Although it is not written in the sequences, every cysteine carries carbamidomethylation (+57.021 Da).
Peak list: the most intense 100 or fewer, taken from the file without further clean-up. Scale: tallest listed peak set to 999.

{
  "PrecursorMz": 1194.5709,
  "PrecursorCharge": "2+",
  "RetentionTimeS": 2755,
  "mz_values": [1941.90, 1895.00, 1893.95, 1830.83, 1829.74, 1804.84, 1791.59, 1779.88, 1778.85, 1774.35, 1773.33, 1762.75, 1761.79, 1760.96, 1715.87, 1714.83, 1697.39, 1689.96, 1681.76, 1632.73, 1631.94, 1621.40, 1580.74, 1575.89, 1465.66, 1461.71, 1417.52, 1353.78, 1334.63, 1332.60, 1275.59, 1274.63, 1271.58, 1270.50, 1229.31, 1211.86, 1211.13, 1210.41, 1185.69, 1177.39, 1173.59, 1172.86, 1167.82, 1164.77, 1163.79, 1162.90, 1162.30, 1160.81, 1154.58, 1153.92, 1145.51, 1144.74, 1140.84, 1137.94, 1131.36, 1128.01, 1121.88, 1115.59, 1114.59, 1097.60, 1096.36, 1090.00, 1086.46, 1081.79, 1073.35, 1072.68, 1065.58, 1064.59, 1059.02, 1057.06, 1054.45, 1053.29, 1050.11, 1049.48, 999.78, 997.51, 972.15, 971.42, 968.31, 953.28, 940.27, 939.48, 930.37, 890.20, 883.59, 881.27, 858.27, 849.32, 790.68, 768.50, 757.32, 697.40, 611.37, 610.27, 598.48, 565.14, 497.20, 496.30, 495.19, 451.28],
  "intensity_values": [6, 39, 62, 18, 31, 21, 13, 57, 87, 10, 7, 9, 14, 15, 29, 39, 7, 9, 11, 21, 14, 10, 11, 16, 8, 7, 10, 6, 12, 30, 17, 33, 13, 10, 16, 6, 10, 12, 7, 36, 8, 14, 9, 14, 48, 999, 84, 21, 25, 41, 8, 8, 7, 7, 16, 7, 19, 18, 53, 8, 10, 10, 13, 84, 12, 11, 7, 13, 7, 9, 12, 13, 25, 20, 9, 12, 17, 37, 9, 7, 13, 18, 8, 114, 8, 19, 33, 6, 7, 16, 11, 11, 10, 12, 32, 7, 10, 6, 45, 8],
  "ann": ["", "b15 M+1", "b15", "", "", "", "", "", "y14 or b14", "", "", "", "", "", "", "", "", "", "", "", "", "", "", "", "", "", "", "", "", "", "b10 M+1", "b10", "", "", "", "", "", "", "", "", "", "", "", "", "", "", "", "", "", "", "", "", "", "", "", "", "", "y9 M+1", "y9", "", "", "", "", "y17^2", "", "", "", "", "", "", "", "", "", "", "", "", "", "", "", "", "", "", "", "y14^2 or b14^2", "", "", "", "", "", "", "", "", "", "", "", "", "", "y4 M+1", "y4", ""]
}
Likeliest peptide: LIGYYPTYM(ox)RPPYFDYNAK
Certainty: 0.99
Modifications: oxidation on M9; Formula: C115H158N24O30S; Backbone bonds with an ion: 3 of 18; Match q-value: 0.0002; Residues whose order the peaks leave open: G3-R10, P11-D15, Y16-K19

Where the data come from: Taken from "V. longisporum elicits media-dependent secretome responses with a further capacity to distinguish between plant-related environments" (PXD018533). Species of origin: Verticillium longisporum. Protein cleavage by trypsin. Instrument: LTQ Orbitrap Velos, CID. Fragments were measured at unit resolution, so match them within 0.5 m/z.